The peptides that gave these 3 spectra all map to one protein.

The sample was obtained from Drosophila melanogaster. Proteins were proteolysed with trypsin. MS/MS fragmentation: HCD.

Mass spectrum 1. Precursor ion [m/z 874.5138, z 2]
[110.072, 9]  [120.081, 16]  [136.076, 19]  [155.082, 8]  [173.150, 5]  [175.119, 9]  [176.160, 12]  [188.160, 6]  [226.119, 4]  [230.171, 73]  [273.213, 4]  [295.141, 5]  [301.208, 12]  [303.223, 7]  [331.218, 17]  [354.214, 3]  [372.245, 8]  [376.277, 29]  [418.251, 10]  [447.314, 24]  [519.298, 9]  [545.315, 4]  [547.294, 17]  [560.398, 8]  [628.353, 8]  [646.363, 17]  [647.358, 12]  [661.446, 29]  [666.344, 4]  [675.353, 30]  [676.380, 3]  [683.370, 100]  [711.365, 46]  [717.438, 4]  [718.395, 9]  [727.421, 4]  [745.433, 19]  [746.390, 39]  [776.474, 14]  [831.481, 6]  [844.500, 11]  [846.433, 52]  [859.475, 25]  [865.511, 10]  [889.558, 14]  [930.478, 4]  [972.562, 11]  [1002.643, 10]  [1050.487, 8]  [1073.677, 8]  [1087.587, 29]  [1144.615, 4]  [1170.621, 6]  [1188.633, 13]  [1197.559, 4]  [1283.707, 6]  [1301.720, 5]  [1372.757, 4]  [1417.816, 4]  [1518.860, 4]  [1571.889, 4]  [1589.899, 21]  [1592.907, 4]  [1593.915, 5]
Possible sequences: {"[+229.1629]-TSEQALLDTIAK[+229.1629]": 0.99}
Fragment ions: intact tag 230.171; a1 303.223; b1 331.218; y1 376.277; b2 418.251; y2 447.314; a3 519.298; b3 547.294; y3 560.398; a4 647.358; y4 661.446; b4 675.353; a5 718.395; b5 746.390; y5 776.474; a6 831.481; b6 859.475; p-H2O^2 865.511; y6 889.558; b7 972.562; y7 1002.643; y8 1073.677; b8 1087.587; b9-H2O 1170.621; b9 1188.633; b10-H2O 1283.707; b10 1301.720; b11 1372.757; y11 1417.816

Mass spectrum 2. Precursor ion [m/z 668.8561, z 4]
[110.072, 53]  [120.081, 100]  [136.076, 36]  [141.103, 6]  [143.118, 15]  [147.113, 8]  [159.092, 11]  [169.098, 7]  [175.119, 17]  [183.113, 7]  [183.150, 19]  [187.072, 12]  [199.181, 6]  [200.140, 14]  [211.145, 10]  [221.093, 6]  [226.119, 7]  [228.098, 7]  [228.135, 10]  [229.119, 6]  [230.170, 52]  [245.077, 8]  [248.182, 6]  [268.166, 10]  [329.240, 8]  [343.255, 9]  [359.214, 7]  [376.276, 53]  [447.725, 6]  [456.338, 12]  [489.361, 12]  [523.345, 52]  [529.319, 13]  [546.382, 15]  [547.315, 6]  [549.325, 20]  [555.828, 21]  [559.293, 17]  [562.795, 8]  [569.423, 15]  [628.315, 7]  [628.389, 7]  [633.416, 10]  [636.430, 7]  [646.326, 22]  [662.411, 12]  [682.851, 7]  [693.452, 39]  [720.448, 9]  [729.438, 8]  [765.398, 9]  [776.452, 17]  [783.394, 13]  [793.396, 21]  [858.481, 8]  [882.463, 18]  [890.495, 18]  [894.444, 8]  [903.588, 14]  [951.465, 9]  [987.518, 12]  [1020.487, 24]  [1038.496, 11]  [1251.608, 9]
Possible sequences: {"[+229.1629]-VYGLNNIQADEMVEFSSGLK[+229.1629]": 0.99}
Fragment ions: Imm-F 120.081; Imm-Y 136.076; intact tag 230.170; b1 329.240; y1 376.276; y2 489.361; y3 546.382; b3 549.325; y4 633.416; b4 662.411; y5 720.448; b5 776.452; b6 890.495

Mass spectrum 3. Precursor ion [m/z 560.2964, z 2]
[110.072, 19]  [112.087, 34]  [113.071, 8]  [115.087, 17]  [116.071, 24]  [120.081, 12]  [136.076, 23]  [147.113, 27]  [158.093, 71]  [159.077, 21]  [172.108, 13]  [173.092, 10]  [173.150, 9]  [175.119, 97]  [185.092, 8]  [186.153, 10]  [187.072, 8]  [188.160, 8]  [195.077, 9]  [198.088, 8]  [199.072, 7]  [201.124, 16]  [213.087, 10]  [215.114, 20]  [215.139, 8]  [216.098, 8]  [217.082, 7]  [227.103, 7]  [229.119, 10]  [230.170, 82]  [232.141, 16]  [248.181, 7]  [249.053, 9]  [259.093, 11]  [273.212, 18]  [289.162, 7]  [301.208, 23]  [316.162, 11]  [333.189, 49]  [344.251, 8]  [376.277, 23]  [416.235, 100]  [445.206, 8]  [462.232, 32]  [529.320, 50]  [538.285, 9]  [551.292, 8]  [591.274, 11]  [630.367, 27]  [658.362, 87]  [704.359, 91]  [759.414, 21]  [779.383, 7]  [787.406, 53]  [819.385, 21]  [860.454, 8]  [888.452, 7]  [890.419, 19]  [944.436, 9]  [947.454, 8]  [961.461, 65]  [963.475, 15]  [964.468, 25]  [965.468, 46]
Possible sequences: {"[+229.1629]-ADLEETGR": 0.99}
Fragment ions: Imm-R-NH3 112.087; y1-NH3 158.093; internal-TG 159.077; y1 175.119; internal-DL-CO 201.124; y2-NH3 215.114; internal-DL 229.119; intact tag 230.170; y2 232.141; internal-EE 259.093; a1 273.212; b1 301.208; y3-NH3 316.162; y3 333.189; b2 416.235; y4-NH3 445.206; y4 462.232; b3 529.320; p-H2O^2 551.292; y5 591.274; a4 630.367; b4 658.362; y6 704.359; a5 759.414; b5 787.406; y7 819.385; a6 860.454; b6 888.452

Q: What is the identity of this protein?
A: ATP synthase subunit alpha, mitochondrial (blw, P35381).

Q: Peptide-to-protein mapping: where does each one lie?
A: ADLEETGR (65-72), VYGLNNIQADEMVEFSSGLK (83-102), TSEQALLDTIAK (516-527).

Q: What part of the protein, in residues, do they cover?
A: Of the 552 residues in the protein, the peptides cover 40, or 7%.